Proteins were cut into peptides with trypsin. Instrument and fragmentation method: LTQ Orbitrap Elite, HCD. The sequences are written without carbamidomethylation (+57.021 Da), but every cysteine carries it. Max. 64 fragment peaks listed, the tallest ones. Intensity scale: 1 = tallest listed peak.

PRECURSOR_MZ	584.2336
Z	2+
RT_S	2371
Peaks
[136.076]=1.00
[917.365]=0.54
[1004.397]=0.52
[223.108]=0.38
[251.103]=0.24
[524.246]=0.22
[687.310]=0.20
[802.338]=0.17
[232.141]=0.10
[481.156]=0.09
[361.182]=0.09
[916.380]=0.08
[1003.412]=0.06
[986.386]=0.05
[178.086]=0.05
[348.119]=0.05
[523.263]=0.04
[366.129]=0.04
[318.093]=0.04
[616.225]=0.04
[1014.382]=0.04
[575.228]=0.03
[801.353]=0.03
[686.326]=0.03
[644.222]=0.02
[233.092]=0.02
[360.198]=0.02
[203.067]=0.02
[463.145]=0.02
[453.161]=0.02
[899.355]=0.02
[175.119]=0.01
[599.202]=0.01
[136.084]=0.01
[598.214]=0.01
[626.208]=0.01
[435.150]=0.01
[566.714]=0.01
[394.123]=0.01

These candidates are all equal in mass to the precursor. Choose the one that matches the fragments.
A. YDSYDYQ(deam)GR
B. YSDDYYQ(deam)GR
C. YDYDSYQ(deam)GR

Best fit: B
A count of matched b and y ions gives 8 for A, 12 for B and 6 for C.

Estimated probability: 98%
Labelled peaks: y1+ at 175.119 | y2+ at 232.141 | y3+ at 361.182 | y4+ at 524.246 | y5+ at 687.310 | y6+ at 802.338 | y7+ at 917.365 | y8+ at 1004.397 | b2+ at 251.103 | b3+ at 366.129 | b4+ at 481.156 | b5+ at 644.222 | y7-H2O+ at 899.355 | y8-H2O+ at 986.386 | b2-H2O+ at 233.092 | b3-H2O+ at 348.119 | b4-H2O+ at 463.145 | b5-H2O+ at 626.208 | a2+ at 223.108 | a4+ at 453.161 | a5+ at 616.225 | precursor-H2O++ at 575.228 | int(SD) at 203.067 | int(SDD) at 318.093 | int(DDY) at 394.123 | immonium Y at 136.076